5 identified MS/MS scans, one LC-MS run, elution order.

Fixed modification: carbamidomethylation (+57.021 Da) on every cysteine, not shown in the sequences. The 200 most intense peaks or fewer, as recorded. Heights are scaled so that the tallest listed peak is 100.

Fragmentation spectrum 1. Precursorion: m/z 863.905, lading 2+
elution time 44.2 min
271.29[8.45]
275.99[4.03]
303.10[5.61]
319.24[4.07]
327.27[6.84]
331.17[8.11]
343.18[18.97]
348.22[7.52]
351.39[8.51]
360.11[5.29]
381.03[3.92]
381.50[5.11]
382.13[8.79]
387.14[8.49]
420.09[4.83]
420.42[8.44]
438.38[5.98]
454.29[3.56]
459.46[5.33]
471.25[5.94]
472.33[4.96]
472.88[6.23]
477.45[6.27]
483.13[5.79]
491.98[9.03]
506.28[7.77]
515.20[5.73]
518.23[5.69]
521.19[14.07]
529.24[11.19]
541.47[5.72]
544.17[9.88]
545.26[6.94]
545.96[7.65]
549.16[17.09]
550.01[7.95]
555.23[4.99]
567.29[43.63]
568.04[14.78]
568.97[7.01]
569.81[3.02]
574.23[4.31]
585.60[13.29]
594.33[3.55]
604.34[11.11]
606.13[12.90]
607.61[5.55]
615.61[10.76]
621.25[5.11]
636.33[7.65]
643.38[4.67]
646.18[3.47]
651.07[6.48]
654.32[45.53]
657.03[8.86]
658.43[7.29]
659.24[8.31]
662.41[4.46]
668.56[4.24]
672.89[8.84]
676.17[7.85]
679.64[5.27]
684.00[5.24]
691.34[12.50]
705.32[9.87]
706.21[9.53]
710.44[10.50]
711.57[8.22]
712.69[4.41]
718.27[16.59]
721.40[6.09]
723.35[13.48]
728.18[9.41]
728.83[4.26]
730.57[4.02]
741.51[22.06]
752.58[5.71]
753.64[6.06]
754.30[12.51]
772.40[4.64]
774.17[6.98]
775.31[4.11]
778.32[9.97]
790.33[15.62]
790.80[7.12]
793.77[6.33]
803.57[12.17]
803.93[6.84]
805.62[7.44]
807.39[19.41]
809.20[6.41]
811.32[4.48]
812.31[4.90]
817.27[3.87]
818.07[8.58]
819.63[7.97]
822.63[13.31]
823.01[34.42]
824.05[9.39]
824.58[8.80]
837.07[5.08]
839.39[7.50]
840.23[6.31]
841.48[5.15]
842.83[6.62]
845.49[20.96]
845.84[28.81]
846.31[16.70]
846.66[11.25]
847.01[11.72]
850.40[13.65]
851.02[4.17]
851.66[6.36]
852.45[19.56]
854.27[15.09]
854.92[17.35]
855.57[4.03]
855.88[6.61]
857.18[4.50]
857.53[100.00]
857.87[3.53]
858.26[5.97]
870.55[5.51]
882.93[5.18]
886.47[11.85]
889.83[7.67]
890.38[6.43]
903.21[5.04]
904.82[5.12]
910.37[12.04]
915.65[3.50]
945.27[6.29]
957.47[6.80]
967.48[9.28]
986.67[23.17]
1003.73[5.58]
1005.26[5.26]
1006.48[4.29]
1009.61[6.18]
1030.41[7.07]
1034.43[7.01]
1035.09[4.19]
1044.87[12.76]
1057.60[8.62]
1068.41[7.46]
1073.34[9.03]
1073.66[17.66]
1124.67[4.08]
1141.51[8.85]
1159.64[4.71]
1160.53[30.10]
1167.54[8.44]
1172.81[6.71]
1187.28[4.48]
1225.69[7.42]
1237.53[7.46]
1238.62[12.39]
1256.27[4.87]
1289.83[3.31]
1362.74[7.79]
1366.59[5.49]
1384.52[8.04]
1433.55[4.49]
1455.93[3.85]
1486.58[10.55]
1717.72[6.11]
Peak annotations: 343.18 is y3, 471.25 is y4, 659.24 is y6, 857.53 is y8, 986.67 is y9, 1073.66 is y10, 1160.53 is y11, 438.38 is b4, 567.29 is b5, 654.32 is b6, 741.51 is b7, 967.48 is b9, 1068.41 is b10, 1384.52 is b13, 454.29 is y4-NH3, 319.24 is b3-H2O, 549.16 is b5-H2O, 636.33 is b6-H2O, 723.35 is b7-H2O, 852.45 is b8-H2O, 1238.62 is b12-H2O, 1366.59 is b13-H2O, 420.42 is b4-H2O or y8-H2O(2+), 854.92 is parent-H2O(2+), 550.01 is b5-H2O+i
Proposed peptide: [Gln->pyro-Glu]-QPQTESSEPTSTQPVK
Confidence: 90%
Also possible: n/a

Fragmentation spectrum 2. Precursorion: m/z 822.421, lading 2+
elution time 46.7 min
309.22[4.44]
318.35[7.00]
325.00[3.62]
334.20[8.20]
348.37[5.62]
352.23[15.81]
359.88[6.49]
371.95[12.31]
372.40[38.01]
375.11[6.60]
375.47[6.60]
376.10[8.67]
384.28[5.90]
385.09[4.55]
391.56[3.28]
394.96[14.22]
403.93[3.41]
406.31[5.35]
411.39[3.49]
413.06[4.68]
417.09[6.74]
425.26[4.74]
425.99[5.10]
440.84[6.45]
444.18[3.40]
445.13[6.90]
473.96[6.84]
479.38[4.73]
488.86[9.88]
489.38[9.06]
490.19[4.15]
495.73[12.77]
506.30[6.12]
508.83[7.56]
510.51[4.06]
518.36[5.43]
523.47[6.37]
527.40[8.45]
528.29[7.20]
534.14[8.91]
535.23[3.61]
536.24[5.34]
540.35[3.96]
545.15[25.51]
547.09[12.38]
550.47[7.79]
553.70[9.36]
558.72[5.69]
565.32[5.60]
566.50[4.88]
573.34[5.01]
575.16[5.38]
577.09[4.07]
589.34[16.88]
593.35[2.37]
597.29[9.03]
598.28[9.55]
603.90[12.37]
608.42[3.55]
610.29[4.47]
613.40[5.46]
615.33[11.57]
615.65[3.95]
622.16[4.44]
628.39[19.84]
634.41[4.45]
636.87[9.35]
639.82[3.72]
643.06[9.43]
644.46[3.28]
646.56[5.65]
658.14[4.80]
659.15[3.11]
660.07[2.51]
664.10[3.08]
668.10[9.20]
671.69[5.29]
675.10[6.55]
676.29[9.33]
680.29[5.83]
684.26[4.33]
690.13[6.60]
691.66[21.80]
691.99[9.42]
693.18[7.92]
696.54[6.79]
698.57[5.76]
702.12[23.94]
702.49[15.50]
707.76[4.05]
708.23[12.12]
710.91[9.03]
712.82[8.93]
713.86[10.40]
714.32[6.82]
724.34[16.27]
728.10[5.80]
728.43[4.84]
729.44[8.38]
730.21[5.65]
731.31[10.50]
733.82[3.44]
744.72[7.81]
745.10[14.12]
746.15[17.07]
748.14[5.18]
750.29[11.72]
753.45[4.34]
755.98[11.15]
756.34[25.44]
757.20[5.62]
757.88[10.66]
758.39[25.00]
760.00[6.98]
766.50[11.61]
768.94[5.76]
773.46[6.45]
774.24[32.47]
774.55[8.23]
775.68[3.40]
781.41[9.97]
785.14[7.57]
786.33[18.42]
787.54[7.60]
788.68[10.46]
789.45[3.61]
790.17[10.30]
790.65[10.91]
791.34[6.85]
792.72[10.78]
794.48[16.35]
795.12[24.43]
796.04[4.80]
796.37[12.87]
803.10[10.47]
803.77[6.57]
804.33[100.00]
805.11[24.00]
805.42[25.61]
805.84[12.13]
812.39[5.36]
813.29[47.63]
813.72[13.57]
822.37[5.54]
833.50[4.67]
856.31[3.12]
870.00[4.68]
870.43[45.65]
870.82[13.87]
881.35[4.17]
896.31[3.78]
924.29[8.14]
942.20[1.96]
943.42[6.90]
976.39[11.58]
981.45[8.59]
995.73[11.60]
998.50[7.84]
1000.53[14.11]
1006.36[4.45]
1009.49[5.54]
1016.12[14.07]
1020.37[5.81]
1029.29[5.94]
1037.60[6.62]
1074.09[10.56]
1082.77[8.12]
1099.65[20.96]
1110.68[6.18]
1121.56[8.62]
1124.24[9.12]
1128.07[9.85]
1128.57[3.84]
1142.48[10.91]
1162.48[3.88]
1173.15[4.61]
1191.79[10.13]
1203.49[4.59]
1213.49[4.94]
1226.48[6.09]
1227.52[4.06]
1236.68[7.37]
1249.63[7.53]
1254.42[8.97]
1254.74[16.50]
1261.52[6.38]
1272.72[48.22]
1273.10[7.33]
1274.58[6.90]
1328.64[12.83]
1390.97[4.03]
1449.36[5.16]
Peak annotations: 372.40 is y3, 615.33 is y6, 702.49 is y7, 773.46 is y8, 870.43 is y9, 998.50 is y10, 1099.65 is y11, 1328.64 is y13, 545.15 is b5, 774.24 is b7, 1272.72 is b13, 540.35 is y5-H2O, 527.40 is b5-H2O, 628.39 is b6-H2O, 756.34 is b7-H2O or y8-NH3, 813.29 is parent-H2O(2+)
Proposed peptide: MAITQTQPASGSVPQK
Confidence: 90%
Also possible: n/a

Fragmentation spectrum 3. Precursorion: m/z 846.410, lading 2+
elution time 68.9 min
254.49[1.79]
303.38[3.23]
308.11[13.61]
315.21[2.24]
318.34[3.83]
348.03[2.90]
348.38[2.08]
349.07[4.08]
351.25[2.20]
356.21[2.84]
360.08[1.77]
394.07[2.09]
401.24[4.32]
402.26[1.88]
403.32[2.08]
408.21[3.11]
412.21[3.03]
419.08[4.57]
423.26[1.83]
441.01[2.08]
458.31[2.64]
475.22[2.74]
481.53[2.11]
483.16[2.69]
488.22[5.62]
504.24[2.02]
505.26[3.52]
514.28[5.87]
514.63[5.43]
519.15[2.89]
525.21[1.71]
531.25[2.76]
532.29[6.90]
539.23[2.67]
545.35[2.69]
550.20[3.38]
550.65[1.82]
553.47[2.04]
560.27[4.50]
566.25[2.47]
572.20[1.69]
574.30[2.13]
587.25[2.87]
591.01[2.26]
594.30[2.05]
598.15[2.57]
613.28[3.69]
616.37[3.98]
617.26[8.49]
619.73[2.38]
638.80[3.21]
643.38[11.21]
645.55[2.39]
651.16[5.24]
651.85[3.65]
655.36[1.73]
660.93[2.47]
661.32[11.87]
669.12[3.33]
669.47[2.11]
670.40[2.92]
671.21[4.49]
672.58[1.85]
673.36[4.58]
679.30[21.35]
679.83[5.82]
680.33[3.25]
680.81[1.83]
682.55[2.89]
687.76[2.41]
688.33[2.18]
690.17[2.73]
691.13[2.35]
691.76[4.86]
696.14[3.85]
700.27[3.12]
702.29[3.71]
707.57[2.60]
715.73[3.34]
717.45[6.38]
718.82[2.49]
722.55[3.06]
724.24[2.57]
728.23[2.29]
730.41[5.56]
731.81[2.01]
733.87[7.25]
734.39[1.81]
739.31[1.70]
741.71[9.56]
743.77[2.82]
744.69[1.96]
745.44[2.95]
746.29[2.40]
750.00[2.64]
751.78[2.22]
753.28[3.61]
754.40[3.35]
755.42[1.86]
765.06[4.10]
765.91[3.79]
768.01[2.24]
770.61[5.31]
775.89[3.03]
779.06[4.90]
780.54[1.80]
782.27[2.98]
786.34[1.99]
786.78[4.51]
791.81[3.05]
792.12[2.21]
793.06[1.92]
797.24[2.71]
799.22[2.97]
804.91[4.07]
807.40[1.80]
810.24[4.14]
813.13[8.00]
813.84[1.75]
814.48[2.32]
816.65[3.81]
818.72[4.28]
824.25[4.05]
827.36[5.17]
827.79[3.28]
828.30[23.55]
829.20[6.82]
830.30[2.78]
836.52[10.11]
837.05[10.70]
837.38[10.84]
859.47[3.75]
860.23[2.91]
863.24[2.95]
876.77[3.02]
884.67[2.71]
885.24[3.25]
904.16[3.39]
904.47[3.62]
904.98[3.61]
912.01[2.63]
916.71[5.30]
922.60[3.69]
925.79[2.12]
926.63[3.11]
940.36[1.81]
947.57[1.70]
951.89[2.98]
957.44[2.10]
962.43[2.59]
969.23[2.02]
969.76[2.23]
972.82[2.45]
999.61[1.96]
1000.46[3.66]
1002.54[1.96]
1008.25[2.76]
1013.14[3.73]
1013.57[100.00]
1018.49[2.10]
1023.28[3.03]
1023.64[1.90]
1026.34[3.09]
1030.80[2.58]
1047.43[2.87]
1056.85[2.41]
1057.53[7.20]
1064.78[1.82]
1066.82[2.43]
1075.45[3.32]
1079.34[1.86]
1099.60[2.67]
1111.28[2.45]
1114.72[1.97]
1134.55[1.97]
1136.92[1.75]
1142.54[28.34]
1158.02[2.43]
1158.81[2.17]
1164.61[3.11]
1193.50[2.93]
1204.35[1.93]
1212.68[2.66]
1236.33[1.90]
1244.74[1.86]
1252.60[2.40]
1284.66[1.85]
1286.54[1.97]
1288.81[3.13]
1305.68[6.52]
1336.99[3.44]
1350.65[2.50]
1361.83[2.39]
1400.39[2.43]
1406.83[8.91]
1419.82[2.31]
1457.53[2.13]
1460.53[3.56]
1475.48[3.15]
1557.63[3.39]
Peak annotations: 488.22 is y5, 617.26 is y6, 730.41 is y7, 859.47 is y8, 1013.57 is y10, 1142.54 is y11, 1305.68 is y12, 1406.83 is y13, 679.30 is b6, 962.43 is b9, 1075.45 is b10, 532.29 is b5-H2O, 661.32 is b6-H2O, 1057.53 is b10-H2O, 837.38 is parent-H2O(2+)
Proposed peptide: AITTYEPGELEGQAGR
Confidence: 99%
Also possible: n/a

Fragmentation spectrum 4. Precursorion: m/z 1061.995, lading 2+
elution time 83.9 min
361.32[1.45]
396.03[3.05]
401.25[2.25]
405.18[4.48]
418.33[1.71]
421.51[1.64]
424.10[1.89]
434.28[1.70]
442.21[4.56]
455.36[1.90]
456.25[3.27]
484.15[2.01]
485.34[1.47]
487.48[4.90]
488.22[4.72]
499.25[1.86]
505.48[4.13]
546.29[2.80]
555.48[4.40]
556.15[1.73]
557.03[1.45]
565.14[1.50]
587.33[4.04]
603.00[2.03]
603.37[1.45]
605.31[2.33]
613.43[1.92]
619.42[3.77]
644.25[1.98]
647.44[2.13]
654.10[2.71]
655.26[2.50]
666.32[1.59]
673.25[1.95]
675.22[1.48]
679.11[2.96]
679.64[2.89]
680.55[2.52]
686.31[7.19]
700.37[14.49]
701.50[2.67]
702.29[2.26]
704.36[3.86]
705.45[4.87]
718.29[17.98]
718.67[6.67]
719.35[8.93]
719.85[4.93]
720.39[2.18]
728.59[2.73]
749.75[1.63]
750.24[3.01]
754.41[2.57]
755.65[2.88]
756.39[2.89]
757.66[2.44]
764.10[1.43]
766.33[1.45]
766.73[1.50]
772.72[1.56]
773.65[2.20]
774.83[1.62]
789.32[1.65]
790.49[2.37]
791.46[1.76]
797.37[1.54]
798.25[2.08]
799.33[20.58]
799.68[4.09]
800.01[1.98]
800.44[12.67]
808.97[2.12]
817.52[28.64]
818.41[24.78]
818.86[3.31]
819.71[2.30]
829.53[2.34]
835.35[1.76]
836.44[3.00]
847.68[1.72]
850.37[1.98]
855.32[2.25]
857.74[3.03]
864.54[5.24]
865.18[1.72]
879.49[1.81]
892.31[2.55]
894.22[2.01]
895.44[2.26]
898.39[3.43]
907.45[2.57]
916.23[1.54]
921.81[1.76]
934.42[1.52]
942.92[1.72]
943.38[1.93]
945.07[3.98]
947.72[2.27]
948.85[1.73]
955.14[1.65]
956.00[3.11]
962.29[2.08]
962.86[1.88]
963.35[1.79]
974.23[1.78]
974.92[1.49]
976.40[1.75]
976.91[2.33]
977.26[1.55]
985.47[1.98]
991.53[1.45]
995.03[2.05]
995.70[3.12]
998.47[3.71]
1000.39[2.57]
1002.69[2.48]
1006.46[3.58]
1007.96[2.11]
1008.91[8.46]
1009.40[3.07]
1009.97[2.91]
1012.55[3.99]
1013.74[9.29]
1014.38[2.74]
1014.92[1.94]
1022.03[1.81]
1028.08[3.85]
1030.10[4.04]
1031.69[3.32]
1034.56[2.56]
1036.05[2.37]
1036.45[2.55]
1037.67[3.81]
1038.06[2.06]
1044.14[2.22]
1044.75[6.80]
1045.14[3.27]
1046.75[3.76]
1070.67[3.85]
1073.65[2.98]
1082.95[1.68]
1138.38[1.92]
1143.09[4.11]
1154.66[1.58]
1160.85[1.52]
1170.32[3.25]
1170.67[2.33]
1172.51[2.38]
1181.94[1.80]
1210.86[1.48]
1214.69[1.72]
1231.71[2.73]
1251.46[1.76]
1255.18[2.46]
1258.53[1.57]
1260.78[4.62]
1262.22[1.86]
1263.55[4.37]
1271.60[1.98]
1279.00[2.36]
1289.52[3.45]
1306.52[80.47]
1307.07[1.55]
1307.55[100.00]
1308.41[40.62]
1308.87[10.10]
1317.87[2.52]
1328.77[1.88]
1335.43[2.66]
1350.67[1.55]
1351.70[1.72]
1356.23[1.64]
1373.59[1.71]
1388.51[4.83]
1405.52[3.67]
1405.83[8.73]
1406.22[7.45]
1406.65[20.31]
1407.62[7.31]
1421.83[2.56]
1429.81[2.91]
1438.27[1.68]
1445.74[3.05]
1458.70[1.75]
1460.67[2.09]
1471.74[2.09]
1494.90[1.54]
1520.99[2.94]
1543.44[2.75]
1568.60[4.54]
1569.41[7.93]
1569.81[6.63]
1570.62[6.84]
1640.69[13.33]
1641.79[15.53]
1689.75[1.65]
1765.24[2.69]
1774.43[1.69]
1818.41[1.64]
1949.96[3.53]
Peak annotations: 750.24 is y6, 864.54 is y8, 1306.52 is y12, 1405.83 is y13, 1568.60 is y14, 555.48 is b6, 718.29 is b7, 817.52 is b8, 546.29 is y4-H2O, 1289.52 is y12-NH3, 700.37 is b7-H2O, 799.33 is b8-H2O, 701.50 is b7-H2O+i
Proposed peptide: VLTAVAYVPSEEGGADEEMR
Confidence: 90%
Also possible: n/a

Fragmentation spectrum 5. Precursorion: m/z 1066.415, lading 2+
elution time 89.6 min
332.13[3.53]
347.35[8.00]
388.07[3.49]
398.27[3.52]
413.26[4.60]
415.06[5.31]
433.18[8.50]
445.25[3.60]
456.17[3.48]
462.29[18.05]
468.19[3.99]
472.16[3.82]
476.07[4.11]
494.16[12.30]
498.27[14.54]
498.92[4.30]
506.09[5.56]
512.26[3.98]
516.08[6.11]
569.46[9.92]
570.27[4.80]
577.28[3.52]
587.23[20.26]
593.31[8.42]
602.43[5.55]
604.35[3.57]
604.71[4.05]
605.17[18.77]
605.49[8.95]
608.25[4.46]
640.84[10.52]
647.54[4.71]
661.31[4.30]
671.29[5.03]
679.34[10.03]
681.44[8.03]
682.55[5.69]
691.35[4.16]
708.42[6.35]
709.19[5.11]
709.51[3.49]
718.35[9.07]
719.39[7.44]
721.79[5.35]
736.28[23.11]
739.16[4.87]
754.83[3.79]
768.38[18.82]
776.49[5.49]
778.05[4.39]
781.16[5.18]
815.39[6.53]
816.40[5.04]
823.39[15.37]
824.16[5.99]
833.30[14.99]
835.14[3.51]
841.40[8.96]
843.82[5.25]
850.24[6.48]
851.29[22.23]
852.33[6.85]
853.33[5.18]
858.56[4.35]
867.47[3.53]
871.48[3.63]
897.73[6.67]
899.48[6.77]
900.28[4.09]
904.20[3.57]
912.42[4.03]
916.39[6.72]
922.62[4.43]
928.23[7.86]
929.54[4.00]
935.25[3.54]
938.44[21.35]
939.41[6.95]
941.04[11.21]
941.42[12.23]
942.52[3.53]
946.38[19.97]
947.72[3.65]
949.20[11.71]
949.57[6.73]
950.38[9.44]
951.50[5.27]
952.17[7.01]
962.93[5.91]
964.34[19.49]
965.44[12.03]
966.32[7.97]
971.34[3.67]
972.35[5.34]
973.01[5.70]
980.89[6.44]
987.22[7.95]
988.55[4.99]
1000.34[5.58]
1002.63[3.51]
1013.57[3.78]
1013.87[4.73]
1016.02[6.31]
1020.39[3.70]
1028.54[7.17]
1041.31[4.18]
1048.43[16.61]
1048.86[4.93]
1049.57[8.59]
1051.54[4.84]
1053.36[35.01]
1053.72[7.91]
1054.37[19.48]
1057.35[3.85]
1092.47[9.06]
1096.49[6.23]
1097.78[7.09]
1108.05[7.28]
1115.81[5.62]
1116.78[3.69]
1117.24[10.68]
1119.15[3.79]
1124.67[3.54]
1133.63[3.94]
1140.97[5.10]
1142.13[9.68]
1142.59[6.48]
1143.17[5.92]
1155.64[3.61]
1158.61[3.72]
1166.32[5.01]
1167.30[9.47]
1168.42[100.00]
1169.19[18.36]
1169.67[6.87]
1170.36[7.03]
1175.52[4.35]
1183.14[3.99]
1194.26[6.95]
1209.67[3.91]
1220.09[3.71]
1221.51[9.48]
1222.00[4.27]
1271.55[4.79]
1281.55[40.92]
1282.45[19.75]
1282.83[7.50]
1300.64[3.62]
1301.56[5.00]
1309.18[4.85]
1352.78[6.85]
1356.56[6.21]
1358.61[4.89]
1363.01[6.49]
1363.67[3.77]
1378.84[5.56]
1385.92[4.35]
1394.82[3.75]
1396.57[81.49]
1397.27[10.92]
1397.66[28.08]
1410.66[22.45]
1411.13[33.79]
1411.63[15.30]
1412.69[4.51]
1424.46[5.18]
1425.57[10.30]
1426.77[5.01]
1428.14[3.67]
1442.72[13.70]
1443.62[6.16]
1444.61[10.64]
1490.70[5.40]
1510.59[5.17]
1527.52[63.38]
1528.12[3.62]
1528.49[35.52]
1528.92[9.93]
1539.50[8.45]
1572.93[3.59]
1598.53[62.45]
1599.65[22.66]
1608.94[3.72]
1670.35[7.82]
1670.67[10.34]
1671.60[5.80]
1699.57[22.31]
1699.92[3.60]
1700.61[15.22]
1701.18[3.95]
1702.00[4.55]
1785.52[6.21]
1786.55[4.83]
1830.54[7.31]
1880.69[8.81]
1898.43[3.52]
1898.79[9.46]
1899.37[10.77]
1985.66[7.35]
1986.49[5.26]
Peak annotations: 347.35 is y3, 462.29 is y4, 593.31 is y5, 823.39 is y7, 938.44 is y8, 1053.36 is y9, 1168.42 is y10, 1281.55 is y11, 1396.57 is y12, 1527.52 is y13, 1598.53 is y14, 1699.57 is y15, 433.18 is b4, 605.17 is b6, 736.28 is b7, 851.29 is b8, 964.34 is b9, 1424.46 is b13, 1539.50 is b14, 1670.67 is b15, 1785.52 is b16, 1898.79 is b17, 1985.66 is b18, 841.40 is y15-H2O(2+), 415.06 is b4-H2O, 516.08 is b5-H2O, 587.23 is b6-H2O, 718.35 is b7-H2O, 833.30 is b8-H2O, 946.38 is b9-H2O, 1880.69 is b17-H2O, 577.28 is a6, 852.33 is b8+i, 939.41 is y8+i, 965.44 is b9+i, 1282.45 is y11+i, 1599.65 is y14+i, 1671.60 is b15+i, 1786.55 is b16+i, 1986.49 is b18+i
Proposed peptide: TAEMTAMDLDDDDDMDLSK
Confidence: 99%
Also possible: n/a

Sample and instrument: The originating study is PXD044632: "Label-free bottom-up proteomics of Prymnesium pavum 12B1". This one is from Prymnesium parvum. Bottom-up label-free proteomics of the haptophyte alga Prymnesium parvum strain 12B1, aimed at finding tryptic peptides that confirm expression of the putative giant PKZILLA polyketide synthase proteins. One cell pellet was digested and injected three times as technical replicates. The sample: strain: 12B1; material: lyophilized cell pellet; extract: tryptic peptides (urea/SDS lysate). Proteolysis: trypsin. The mass spectrometer used was Orbitrap Fusion, with CID as the fragmentation method. Fragment m/z values are accurate only to about 0.5.